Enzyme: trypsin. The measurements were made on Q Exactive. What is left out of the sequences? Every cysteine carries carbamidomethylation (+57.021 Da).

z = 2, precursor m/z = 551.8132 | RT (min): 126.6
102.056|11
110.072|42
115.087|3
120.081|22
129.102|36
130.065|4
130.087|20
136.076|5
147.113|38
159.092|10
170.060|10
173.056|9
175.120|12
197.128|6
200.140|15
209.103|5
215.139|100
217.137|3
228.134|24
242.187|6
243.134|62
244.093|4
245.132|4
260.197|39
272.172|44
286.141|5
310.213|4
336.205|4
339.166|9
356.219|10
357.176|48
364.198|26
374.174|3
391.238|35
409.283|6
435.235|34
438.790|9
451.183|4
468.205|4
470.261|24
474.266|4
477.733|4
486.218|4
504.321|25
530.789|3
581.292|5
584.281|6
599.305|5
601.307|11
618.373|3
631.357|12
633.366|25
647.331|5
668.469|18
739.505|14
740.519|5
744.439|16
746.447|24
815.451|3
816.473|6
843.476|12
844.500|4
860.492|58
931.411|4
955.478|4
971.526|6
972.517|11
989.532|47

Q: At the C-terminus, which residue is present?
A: Residue: lysine (K).

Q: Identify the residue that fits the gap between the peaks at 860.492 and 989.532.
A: The spacing comes out at 129.040. That corresponds to glutamate (E), residue mass 129.043.

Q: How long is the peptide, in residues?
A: A total of 9 residues.

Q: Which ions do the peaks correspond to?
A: {"102.056": "imm(E)", "129.102": "y1-H2O", "130.087": "y1-NH3", "147.113": "y1", "200.140": "internal NL-CO", "215.139": "a2", "217.137": "internal LM-CO", "228.134": "internal NL", "242.187": "y2-H2O", "243.134": "b2", "244.093": "internal EN", "245.132": "internal LM", "260.197": "y2", "339.166": "b3-H2O", "356.219": "internal LEL", "357.176": "b3", "374.174": "internal ELM", "391.238": "y3", "470.261": "b4", "486.218": "internal ENLE", "504.321": "y4", "581.292": "b5-H2O", "599.305": "b5", "633.366": "y5", "746.447": "y6", "860.492": "y7", "971.526": "y8-H2O", "989.532": "y8"}

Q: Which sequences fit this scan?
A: IENLELMLK
ID confidence: 0.99

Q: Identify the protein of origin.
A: Pre-mRNA-splicing factor (SHCRBa_261_O20_F_50, A0A059PZ63, Saccharum hybrid), residues 144 to 152.

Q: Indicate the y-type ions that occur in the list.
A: y1, y2, y3, y4, y5, y6, y7 and y8.

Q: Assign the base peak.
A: It is a2 at m/z 215.139: the first 2 residues (IE), charge 1+, minus CO.